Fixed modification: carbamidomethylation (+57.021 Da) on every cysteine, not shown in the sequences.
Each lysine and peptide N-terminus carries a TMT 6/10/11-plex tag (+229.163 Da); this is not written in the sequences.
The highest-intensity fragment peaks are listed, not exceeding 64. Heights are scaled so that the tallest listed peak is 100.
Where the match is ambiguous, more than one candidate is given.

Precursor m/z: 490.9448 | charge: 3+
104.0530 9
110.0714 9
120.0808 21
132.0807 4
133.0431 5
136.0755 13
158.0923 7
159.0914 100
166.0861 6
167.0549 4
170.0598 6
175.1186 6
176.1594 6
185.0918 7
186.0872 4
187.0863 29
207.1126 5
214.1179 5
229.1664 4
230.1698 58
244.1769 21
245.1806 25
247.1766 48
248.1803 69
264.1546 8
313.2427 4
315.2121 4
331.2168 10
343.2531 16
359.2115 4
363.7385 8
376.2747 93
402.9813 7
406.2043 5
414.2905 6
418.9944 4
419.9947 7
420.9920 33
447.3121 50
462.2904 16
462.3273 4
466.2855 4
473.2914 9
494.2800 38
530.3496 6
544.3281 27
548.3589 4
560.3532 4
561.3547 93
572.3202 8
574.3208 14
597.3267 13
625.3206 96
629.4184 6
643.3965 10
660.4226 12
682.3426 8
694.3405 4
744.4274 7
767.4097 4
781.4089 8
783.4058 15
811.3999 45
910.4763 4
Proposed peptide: TYMWVNAK - very high, 99%
Calculated mass: 1469.8107 Da
Error: +1.3 ppm
Share of listed intensity explained: 59%
Bond coverage: 7 of 7
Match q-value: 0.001
Observed mass: 1469.813 Da
Termini: one end was not made by the enzyme
Residues the ladder does not order: none
Fragment ions:
y1	376.2747
y2	447.3121
y3	561.3547
y4	660.4226
b1	331.2168
b2	494.2800
b3	625.3206
b4	811.3999
b5	910.4763
y3-NH3	544.3281
y4-NH3	643.3965
a2	466.2855
a3	597.3267
a4	783.4058
int NA-CO	158.0923
int NA	186.0872
int VN	214.1179
immonium M	104.0530
immonium Y	136.0755
immonium W	159.0914
intact tag	230.1698

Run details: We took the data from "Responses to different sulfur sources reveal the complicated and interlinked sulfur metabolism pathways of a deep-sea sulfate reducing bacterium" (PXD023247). organism=Oceanidesulfovibrio marinus. Sample conditions: run type: fraction series; strain: CS1; material: cells. Cleaved with trypsin. Spectra were acquired by HCD fragmentation; the instrument was Q Exactive Plus.